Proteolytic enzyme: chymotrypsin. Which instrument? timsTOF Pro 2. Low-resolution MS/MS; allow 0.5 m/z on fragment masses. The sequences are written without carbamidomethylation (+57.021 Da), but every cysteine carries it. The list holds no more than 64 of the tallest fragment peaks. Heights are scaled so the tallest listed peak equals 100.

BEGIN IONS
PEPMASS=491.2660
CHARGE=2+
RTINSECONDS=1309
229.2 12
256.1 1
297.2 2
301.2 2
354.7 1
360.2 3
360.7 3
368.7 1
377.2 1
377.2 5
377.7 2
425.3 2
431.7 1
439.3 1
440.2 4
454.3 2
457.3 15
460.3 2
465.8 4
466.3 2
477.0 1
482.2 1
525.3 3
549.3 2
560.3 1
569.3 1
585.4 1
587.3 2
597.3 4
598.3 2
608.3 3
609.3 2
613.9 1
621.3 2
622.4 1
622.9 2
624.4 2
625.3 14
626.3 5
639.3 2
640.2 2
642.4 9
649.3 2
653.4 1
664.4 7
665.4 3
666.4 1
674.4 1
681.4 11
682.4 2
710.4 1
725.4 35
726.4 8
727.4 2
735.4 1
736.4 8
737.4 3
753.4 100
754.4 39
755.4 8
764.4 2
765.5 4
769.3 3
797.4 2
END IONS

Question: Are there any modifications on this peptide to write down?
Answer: No.

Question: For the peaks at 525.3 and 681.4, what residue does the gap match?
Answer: The separation is 156.1, consistent with arginine (R) at residue mass 156.1.

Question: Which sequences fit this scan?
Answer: NWRPAQPL
Assignment confidence: very high
Other candidates: n/a

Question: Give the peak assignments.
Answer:
| m/z | ion |
|---|---|
| 753.4 | b6 |
| 754.4 | b6 M+1 |
| 725.4 | a6 |
| 457.3 | b3 |
| 625.3 | b5 |
| 229.2 | y2 |
| 681.4 | y6 |
| 736.4 | b6-NH3 |
| 664.4 | y6-NH3 |
| 626.3 | b5 M+1 |
| 440.2 | b3-NH3 |
| 597.3 | a5 |
| 737.4 | b6-NH3 M+1 |
| 665.4 | y6-NH3 M+1 |
| 608.3 | b5-NH3 |
| 525.3 | y5 |
| 682.4 | y6 M+1 |
| 609.3 | b5-NH3 M+1 |

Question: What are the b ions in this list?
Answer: b3, b5 and b6.